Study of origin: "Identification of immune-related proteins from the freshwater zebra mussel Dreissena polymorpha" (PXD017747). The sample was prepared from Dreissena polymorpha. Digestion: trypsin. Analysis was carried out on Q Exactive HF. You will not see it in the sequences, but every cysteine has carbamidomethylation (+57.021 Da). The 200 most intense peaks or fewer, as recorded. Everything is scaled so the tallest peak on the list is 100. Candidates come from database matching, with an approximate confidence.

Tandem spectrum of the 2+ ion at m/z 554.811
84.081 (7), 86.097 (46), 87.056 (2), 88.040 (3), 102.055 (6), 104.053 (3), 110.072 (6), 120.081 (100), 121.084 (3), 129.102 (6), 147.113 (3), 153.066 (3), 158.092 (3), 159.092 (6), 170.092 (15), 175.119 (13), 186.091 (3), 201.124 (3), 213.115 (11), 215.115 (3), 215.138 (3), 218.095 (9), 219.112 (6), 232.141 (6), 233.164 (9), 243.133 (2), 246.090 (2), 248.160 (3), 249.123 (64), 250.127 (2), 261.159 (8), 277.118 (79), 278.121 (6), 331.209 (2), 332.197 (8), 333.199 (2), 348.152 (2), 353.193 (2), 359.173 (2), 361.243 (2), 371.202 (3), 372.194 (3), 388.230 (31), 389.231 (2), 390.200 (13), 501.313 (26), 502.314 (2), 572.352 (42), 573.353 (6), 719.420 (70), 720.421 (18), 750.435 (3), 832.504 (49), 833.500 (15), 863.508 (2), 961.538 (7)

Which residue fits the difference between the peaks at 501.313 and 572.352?
Measured gap 71.039 versus residue mass 71.037: a match to alanine (A).

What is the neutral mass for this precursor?
Neutral mass = 2 × (m/z − 1.00728) = 1107.607 Da.

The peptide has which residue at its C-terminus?
That is arginine (R).

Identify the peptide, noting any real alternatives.
FEIFALGVGR
Estimated probability: 0.99
Runners-up: nothing close

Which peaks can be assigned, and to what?
120.081 is F immonium; 277.118 is b2; 719.420 is y7; 249.123 is a2; 832.504 is y8; 86.097 is L/I immonium; 572.352 is y6; 388.230 is y4; 501.313 is y5; 720.421 is y7 iso1; 833.500 is y8 iso1; 390.200 is b3; 175.119 is y1; 233.164 is int IF-CO; 332.197 is int IFA; 261.159 is int IF; 961.538 is y9; 102.055 is E immonium; 219.112 is int FA; 573.353 is y6 iso1; 232.141 is y2; 278.121 is b2 iso1; 121.084 is F immonium iso1; 215.138 is int EI-CO; 215.115 is y2-NH3; 372.194 is b3-H2O; 371.202 is y4-NH3; 158.092 is y1-NH3; 243.133 is int EI; 250.127 is a2 iso1; 502.314 is y5 iso1; 389.231 is y4 iso1; 333.199 is int IFA iso1; 331.209 is y3

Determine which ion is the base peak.
That peak, m/z 120.081, is F immonium: the immonium ion of phenylalanine.